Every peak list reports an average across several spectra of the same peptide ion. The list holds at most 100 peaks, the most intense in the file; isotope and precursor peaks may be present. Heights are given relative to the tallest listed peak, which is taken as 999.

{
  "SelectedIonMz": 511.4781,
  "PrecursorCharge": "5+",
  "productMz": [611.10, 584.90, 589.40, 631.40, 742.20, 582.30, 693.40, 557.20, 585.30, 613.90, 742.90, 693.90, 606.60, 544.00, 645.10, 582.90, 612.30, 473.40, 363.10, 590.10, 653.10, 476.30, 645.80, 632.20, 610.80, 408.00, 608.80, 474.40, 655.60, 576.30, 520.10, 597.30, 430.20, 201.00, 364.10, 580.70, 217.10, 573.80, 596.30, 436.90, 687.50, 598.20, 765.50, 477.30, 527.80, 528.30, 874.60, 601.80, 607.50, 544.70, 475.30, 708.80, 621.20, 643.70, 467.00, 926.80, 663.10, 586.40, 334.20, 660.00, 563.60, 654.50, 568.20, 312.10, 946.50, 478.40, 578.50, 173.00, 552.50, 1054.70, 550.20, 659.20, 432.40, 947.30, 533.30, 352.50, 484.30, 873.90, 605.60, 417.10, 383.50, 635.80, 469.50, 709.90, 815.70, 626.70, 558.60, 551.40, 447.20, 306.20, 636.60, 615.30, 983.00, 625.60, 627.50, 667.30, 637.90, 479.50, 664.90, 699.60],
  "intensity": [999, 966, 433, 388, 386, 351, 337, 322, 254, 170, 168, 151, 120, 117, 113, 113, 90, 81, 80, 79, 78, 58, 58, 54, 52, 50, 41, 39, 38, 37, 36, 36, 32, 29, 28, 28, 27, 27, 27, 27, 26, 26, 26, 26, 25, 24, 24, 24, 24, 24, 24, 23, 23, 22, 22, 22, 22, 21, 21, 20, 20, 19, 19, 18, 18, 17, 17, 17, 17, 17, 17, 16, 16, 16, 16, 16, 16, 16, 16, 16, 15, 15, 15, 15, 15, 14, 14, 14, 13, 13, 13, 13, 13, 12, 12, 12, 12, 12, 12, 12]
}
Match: ISEFWFDVLKPHVQTHLITSR
Conf.: confident
Theoretical neutral mass: 2552.3540 Da
Matched peaks:
| m/z | ion |
|---|---|
| 201.00 | b2+ |
| 363.10 | y3+ |
| 364.10 | y3+ iso1 |
| 473.40 | y12+++ |
| 476.30 | y4+ |
| 544.00 | y14+++ |
| 582.30 | y15+++ |
| 589.40 | y5+ |
| 596.30 | y10++ |
| 631.40 | y16+++ |
| 645.10 | y11++ |
| 693.40 | y17+++ or b17+++ |
| 742.20 | y18+++ |
| 765.50 | y13++ |

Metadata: The sample is from Schizosaccharomyces pombe. Fragmentation type: CID. Expect fragment mass errors of up to 0.5 m/z.